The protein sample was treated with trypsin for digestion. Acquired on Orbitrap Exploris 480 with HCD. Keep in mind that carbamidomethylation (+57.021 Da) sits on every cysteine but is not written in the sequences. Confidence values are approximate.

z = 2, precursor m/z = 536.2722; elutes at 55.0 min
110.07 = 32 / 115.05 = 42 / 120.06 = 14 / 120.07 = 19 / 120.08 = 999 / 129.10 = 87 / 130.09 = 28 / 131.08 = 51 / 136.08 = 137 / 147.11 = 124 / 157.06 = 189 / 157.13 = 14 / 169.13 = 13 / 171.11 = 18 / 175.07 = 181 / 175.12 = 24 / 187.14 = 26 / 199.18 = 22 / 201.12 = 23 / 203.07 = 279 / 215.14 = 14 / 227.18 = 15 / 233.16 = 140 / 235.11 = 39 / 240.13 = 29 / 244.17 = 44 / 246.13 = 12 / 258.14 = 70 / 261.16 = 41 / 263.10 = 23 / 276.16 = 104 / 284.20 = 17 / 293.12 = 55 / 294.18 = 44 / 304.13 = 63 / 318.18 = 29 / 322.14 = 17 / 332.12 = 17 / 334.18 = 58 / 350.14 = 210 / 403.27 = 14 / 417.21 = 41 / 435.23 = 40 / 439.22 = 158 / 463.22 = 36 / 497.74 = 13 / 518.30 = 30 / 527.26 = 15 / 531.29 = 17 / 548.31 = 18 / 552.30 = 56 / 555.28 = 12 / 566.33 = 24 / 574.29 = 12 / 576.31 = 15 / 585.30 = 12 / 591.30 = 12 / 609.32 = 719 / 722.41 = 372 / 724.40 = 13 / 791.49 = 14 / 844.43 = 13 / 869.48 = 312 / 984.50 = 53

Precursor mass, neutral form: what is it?
In daltons, 1070.530, from (m/z − 1.00728) × 2.

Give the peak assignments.
ion	m/z
y1	147.11
y2	276.16
y3	439.22
y4	552.30
y5	609.32
y6	722.41
y7	869.48
y8	984.50
b2	203.07
b3	350.14
b4	463.22
y1-H2O	129.10
y1-NH3	130.09
y2-H2O	258.14
b3-H2O	332.12
a2	175.07
a3	322.14
precursor-H2O 2+	527.26
internal LG	171.11
internal FL-CO	233.16
internal DF-CO	235.11
internal FL	261.16
internal DF	263.10
internal LGL	284.20
internal YE	293.12
internal FLG	318.18
internal GLY	334.18
immonium F	120.08
immonium Y	136.08

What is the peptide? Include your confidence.
SDFLGLYEK
Assignment confidence: confident

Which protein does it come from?
Sorting nexin-1 (Snx1, Q9WV80), residues 188 to 196.

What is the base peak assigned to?
m/z 120.08 corresponds to immonium F, i.e. the immonium ion of phenylalanine.